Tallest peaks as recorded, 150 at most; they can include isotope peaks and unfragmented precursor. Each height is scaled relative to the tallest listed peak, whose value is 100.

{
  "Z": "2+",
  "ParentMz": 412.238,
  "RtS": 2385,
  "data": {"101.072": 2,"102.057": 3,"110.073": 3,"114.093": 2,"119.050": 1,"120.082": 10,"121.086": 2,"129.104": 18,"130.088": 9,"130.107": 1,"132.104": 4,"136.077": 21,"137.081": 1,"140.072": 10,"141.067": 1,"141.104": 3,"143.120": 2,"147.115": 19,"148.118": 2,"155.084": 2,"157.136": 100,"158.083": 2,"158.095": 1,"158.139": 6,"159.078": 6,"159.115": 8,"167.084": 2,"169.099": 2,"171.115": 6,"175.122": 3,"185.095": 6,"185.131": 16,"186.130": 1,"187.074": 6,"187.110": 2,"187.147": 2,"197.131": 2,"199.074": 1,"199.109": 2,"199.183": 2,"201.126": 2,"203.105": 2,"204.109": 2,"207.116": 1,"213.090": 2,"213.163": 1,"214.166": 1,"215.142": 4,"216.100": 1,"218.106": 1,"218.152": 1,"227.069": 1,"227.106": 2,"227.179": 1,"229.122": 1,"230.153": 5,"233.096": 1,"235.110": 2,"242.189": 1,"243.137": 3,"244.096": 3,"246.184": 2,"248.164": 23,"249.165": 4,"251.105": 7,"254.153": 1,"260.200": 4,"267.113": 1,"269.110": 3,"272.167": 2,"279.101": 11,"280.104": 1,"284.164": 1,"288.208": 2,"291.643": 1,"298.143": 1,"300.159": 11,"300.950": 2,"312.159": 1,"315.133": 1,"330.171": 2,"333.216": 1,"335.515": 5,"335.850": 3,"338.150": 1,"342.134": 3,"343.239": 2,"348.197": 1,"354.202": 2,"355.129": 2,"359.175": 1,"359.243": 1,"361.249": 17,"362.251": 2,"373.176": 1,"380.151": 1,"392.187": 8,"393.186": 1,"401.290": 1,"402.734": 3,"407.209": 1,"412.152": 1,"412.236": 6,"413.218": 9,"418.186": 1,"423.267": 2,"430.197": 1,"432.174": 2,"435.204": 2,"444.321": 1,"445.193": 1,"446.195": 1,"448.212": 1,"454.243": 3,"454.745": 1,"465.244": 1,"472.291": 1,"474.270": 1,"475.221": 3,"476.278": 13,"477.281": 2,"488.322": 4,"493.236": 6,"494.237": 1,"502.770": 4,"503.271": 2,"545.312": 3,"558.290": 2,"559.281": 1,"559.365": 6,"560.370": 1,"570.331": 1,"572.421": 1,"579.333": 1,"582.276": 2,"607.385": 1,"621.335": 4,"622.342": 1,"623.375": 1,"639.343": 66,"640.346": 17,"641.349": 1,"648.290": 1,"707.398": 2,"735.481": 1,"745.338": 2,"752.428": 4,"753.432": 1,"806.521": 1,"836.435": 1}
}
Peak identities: 157.136 a2, 639.343 y5, 248.164 y2, 136.077 Y immonium, 147.115 y1, 129.104 y1-H2O, 640.346 y5 M+1, 361.249 y3, 185.131 b2, 476.278 y4, 279.101 YD internal, 130.088 y1-NH3, 392.187 IYD internal, 251.105 YD-CO internal, 158.139 a2 M+1, 412.236 p++, 493.236 YDLT internal, 230.153 y2-H2O, 752.428 y6, 215.142 LT internal, 621.335 y5-H2O, 249.165 y2 M+1, 330.171 DLT internal, 477.281 y4 M+1, 362.251 y3 M+1, 148.118 y1 M+1, 187.147 LT-CO internal, 201.126 DL-CO internal, 197.131 LT-H2O internal, 343.239 y3-H2O, 753.432 y6 M+1, 348.197 b3, 229.122 DL internal, 312.159 DLT-H2O internal, 494.237 YDLT internal M+1, 280.104 YD internal M+1, 641.349 y5 M+2, 393.186 IYD internal M+1, 622.342 y5-H2O M+1, 137.081 Y immonium M+1, 130.107 y1-H2O M+1
Suggested sequence: AIYDLTK
Probability correct: 0.99
Modified residues: none
Calculated mass: 822.4487 Da
Explained intensity: 62%
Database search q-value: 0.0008
Measured neutral mass: 822.461 Da
Order taken from the database: none

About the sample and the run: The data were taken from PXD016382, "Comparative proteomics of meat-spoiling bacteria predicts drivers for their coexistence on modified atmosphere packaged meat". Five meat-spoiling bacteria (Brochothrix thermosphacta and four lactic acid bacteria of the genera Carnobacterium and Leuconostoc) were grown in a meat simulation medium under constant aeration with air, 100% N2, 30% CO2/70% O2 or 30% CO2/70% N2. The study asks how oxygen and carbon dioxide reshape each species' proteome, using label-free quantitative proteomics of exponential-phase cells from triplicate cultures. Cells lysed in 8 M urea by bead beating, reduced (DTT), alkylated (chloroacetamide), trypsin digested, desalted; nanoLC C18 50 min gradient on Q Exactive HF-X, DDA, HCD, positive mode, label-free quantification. Conditions of this sample: material: bacterial cells; medium: meat simulation medium; time: exponential growth phase. Digested with trypsin. Instrument: Q Exactive HF-X (fragmentation by HCD).